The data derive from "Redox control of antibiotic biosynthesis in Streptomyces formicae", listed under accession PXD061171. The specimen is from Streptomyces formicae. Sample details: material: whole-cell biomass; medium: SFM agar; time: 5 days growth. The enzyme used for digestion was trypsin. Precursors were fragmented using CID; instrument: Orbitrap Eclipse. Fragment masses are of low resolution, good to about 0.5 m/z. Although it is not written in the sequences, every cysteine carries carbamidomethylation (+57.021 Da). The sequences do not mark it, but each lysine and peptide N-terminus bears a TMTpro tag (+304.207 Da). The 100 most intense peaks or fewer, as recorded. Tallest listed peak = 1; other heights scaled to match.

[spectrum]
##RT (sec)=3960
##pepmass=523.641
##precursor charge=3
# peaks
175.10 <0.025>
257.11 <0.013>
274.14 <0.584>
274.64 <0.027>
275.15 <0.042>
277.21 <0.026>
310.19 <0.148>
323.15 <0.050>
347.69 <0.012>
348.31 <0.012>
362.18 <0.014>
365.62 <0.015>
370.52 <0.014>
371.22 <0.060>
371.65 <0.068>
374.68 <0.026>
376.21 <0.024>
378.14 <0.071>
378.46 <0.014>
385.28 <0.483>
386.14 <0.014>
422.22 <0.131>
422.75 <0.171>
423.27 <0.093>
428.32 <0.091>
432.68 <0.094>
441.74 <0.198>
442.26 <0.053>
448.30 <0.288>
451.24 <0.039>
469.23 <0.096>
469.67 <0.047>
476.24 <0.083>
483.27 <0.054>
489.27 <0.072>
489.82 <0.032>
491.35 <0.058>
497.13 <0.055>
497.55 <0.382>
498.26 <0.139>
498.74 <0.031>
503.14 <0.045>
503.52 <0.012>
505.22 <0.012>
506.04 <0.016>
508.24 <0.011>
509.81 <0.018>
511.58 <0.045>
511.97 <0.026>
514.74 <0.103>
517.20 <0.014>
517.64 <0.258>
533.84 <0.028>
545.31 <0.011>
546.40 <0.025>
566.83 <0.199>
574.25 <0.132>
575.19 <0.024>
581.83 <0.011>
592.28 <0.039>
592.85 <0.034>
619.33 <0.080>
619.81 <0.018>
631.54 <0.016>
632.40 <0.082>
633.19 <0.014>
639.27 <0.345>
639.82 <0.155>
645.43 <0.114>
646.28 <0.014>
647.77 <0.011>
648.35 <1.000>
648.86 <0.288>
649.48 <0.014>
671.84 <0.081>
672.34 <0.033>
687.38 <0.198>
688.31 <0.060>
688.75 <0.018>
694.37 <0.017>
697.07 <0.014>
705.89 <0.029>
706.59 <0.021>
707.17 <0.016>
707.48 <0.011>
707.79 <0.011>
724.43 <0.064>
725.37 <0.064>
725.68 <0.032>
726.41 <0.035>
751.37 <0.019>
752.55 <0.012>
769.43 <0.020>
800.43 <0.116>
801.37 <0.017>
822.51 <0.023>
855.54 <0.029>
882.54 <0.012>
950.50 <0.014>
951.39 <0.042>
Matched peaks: 175.10 y1 +R | 274.14 y2 +V | 503.14 y4 +ND | 574.25 y5 +A | 687.38 y6 +L | 800.43 y7 +L | 469.23 y8^2 +H | 632.40 b3 +LVD | 385.28 b4^2 +H | 441.74 b5^2 +L | 498.26 b6^2 +L | 533.84 b7^2 +A | 648.35 b9^2 +ND | 371.22 y3-H2O | 639.27 b9-H2O^2 | 575.19 y5 isotope | 688.31 y6 isotope | 801.37 y7 isotope
Putative peptide: LVDHLLANDVR
Estimated confidence: secure
Other candidates: nothing close
Modified residues: only the fixed ones
Molecular formula: C63[13C]7H118N18[15N]2O20
Calculated mass: 1567.9007 Da
Cleavages seen: 7 of 10
Species: Streptomyces formicae